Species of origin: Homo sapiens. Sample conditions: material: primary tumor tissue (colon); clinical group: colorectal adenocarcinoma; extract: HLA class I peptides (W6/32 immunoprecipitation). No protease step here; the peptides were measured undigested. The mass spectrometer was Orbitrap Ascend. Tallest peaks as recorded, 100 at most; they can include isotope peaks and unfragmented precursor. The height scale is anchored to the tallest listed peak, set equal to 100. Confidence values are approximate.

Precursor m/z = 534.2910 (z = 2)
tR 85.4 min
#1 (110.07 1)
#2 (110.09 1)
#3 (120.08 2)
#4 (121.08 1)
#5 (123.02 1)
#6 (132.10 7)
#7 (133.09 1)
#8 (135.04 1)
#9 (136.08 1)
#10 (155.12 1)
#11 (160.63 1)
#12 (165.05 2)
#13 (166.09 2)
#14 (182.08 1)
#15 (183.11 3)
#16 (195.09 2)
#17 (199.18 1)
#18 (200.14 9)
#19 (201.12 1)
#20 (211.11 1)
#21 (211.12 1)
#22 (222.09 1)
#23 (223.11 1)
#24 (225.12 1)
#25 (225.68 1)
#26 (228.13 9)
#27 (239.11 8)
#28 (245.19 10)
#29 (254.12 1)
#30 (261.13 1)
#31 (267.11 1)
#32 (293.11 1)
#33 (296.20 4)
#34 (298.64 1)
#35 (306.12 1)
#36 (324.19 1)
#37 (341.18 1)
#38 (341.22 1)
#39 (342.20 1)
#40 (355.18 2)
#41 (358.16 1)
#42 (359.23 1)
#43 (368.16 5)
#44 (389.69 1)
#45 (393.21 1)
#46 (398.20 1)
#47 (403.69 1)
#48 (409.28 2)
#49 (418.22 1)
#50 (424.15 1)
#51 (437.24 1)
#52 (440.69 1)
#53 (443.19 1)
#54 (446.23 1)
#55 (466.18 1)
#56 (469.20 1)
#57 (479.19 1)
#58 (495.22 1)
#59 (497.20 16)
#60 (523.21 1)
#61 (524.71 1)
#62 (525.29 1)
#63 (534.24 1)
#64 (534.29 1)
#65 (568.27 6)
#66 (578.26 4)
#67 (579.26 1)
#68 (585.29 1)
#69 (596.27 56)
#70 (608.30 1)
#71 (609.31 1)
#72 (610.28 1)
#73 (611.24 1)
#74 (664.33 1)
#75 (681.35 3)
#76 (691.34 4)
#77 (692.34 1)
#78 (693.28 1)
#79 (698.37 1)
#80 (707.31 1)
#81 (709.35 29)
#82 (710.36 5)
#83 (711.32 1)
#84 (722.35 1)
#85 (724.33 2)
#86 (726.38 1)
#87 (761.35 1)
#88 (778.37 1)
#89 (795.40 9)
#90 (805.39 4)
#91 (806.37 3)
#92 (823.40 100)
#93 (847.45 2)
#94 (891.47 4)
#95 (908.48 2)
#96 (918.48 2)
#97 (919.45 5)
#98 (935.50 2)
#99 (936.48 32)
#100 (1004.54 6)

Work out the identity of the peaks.
823.40  b7
596.27  b5
936.48  b8
709.35  b6
497.20  b4
245.19  y2
200.14  internal-IN-28
795.40  a7
228.13  internal-IN
239.11  b2
132.10  y1
568.27  a5
368.16  b3
919.45  b8-17
578.26  b5-18
805.39  b7-18
691.34  b6-18
681.35  a6
806.37  b7-17
908.48  a8
918.48  b8-18
355.18  b6^2
342.20  y3-17
479.19  b4-18
403.69  b7-17^2
495.22  internal-HEEV
469.20  a4
525.29  prec-18^2
341.22  y3-18
110.07  immonium H
358.16  internal-EEV
534.29  prec^2
267.11  internal-HE
211.12  a2
298.64  b5^2
359.23  y3
692.34  b6-18 13C
579.26  b5-18 13C

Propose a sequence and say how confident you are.
THEEVINLI
ID confidence: 0.99
Other possibilities: -

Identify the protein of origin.
Harmonin (USH1C, Q9Y6N9), residues 146 to 154.

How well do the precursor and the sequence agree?
The calculated m/z is 534.2902, so the error is +1.5 ppm.

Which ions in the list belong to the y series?
y1, y2 and y3.